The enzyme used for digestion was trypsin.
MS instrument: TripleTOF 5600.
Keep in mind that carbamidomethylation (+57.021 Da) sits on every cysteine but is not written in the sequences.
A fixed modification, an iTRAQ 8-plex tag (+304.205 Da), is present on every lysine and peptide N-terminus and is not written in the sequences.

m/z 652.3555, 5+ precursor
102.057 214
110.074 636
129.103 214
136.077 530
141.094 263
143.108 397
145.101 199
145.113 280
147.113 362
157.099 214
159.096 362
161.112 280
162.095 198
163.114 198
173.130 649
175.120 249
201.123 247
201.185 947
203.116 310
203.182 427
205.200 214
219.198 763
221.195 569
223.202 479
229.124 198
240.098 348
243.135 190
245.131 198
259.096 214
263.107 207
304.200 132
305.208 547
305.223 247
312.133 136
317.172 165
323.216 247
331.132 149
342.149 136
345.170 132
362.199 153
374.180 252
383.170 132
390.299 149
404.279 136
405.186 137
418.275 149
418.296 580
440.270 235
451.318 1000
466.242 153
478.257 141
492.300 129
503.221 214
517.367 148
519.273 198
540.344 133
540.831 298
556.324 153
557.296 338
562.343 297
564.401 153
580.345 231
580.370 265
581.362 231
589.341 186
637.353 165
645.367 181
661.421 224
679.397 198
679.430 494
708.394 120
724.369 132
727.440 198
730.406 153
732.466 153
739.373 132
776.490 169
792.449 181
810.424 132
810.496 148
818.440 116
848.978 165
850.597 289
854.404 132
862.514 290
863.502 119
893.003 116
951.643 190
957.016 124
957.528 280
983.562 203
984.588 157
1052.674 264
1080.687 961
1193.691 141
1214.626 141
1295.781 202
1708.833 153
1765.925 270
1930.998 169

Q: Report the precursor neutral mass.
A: In daltons, 3256.741, from (m/z − 1.00728) × 5.

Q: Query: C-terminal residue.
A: Lysine [K].

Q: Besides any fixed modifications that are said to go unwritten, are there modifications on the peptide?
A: No.

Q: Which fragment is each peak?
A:
451.318 y1
679.430 y3
957.528 y5
1214.626 y7
418.296 b1
850.597 b2
951.643 b3
1080.687 b4
848.978 b9++
562.343 y2-H2O
661.421 y3-H2O
957.016 b11-H2O++
390.299 a1

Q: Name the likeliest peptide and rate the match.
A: LKTEPFEENSFLEQFMVEK, probability 99%

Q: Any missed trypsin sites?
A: 1 missed: after K2.